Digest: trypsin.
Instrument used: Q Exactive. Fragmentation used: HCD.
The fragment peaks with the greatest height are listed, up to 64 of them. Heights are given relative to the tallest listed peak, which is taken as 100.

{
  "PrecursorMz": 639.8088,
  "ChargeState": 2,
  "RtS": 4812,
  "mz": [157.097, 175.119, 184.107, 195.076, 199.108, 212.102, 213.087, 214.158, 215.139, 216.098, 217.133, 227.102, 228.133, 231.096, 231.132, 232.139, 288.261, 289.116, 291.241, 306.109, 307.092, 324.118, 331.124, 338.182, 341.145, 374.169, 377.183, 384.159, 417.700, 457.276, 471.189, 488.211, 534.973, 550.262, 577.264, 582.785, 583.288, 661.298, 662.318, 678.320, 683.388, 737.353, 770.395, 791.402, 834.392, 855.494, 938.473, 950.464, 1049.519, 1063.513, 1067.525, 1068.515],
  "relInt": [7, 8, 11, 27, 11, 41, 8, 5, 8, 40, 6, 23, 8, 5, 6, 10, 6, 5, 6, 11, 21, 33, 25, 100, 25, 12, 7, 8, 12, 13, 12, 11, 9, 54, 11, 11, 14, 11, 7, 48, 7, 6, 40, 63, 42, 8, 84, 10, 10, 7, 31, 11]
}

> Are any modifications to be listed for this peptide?
No, none.

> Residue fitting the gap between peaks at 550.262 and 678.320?
For a gap of 128.058, the match is glutamine (Q), with residue mass 128.059.

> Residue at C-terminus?
The residue is arginine (R).

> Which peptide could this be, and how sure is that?
NPEFIQPDYR
Confidence in the match: 99%

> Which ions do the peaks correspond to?
175.119 y1 | 184.107 a2 | 195.076 b2-NH3 | 199.108 internal-PE-CO | 212.102 b2 | 213.087 internal-PD | 227.102 internal-PE | 324.118 b3-NH3 | 338.182 y2 | 341.145 b3 | 374.169 internal-PEF | 471.189 b4-NH3 | 488.211 b4 | 550.262 y4 | 582.785 y9^2 | 583.288 b5-H2O | 661.298 y5-NH3 | 678.320 y5 | 791.402 y6 | 938.473 y7

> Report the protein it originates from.
Methionine--tRNA ligase (metG, O67298), residues 180 to 189.

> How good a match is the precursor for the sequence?
theoretical_mz=639.8093; error=-0.8 ppm.